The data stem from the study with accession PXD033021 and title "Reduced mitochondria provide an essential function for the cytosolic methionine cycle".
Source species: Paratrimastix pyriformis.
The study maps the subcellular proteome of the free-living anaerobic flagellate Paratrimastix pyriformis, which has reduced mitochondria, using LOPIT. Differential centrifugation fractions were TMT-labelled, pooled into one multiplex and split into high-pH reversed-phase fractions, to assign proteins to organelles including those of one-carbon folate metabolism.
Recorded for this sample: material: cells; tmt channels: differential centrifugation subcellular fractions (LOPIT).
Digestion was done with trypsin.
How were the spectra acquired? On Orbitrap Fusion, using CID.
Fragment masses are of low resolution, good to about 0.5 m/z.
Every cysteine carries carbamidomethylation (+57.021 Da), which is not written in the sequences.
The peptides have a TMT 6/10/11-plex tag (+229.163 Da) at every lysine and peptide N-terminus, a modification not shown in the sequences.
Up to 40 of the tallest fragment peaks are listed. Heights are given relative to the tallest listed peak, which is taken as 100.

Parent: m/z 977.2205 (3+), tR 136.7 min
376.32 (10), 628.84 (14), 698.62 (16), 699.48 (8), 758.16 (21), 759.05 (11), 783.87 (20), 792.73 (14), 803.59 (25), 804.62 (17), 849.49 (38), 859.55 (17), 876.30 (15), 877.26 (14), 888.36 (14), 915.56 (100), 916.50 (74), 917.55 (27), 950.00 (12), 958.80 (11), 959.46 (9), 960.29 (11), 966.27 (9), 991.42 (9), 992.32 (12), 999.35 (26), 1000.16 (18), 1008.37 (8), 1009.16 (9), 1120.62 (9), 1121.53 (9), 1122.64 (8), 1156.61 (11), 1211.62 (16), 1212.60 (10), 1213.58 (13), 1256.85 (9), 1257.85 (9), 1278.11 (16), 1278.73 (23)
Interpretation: ALLPNAAFEVSATSLNSVPQTNVK
Confidence: tentative
Also possible: n/a
Neutral mass: 2928.640 Da
Peak assignments: 376.32 (y1), 698.62 (b12-H2O++), 758.16 (b13++), 915.56 (y6), 916.50 (y6 M+1), 958.80 (b17++), 1008.37 (b18++), 1120.62 (b20++), 1156.61 (b9), 1278.11 (b23++)